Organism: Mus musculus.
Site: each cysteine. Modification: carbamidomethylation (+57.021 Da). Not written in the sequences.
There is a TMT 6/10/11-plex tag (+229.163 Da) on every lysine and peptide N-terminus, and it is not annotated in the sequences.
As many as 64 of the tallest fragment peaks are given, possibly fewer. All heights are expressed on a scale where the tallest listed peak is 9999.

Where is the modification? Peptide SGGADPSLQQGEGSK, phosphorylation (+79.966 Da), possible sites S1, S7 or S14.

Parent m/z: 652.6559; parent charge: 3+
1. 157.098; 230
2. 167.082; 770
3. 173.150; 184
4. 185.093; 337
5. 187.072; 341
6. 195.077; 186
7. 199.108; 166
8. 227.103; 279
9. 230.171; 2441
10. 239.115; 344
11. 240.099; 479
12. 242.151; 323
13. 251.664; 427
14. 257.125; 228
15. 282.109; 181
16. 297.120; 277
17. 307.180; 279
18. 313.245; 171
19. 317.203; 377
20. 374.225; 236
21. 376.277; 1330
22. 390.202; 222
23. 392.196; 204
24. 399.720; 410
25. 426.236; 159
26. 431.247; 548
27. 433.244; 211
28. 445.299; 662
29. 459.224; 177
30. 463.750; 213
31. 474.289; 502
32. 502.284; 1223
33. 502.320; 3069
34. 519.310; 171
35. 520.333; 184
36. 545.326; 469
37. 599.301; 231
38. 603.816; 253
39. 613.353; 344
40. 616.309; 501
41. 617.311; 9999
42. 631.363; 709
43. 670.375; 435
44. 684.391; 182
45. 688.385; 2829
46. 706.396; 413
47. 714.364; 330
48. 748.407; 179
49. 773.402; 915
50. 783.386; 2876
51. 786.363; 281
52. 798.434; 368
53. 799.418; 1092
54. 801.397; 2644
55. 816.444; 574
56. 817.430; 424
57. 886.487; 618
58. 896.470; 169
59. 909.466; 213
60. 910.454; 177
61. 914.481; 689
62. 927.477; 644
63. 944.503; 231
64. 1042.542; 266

A modification at S14 accounts for y5 at 786.363, b7 at 801.397 and b8 at 914.481, whereas one at S7 does not. Evidence: b4 at 502.284, b5 at 617.311 and b7 at 801.397. Fits S14. Does not fit S1. Modified at S14: SGGADPSLQQGEGS(+79.97)K.

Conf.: near certain
Ions assigned:
m/z 157.098: int(PS-CO)
m/z 167.082: int(PS-H2O)
m/z 185.093: int(PS)
m/z 187.072: int(AD)
m/z 230.171: intact tag
m/z 242.151: int(LQ)
m/z 251.664: y3-H3PO4²⁺
m/z 257.125: int(QQ)
m/z 317.203: b1
m/z 374.225: b2
m/z 376.277: y1
m/z 426.236: int(PSLQ)
m/z 431.247: b3
m/z 445.299: y2-H3PO4
m/z 474.289: a4
m/z 502.284: b4
m/z 502.320: y3-H3PO4
m/z 599.301: b5-H2O
m/z 617.311: b5
m/z 631.363: y4-H3PO4
m/z 688.385: y5-H3PO4
m/z 714.364: b6
m/z 773.402: a7
m/z 783.386: b7-H2O
m/z 786.363: y5
m/z 801.397: b7
m/z 816.444: y6-H3PO4
m/z 886.487: a8
m/z 896.470: b8-H2O
m/z 914.481: b8
m/z 944.503: y7-H3PO4
m/z 1042.542: b9